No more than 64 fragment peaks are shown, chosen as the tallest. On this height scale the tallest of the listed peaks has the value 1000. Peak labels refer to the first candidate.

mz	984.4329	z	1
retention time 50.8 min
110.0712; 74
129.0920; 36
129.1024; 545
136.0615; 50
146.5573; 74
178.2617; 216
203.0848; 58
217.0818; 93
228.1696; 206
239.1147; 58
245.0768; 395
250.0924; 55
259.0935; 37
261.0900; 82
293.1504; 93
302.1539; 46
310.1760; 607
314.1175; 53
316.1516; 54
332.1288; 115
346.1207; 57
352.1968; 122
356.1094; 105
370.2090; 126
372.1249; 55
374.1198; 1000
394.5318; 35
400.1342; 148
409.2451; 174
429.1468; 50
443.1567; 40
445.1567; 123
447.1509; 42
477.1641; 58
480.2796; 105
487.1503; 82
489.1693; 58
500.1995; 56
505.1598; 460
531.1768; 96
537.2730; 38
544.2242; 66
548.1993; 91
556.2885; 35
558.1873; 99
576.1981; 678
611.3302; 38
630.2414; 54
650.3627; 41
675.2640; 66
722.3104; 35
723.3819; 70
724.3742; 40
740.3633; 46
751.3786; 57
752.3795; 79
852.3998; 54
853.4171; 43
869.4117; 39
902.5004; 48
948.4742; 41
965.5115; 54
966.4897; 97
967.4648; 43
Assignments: 310.1760 (y2) | 409.2451 (y3) | 480.2796 (y4) | 740.3633 (y6) | 869.4117 (y7) | 245.0768 (b2) | 374.1198 (b3) | 505.1598 (b4) | 576.1981 (b5) | 675.2640 (b6) | 487.1503 (b4-H2O) | 558.1873 (b5-H2O) | 217.0818 (a2) | 346.1207 (a3) | 477.1641 (a4) | 548.1993 (a5) | 203.0848 (int. MA) | 228.1696 (int. VK) | 259.0935 (int. EE) | 261.0900 (int. EM) | 302.1539 (int. MAV) | 314.1175 (int. EMA-H2O) | 332.1288 (int. EMA)
Likeliest peptide: DEEMAVKY (almost certain, 99%)
Modified residues: none | Intensity explained: 59% | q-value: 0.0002 | Organism: Homo sapiens

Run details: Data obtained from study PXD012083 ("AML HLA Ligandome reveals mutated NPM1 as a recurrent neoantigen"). Derived from Homo sapiens. Recorded for this sample: clinical group: acute myeloid leukemia; extract: HLA-bound peptides (immunoprecipitation). The peptides were not produced by a protease digestion step. Fragmentation type: HCD.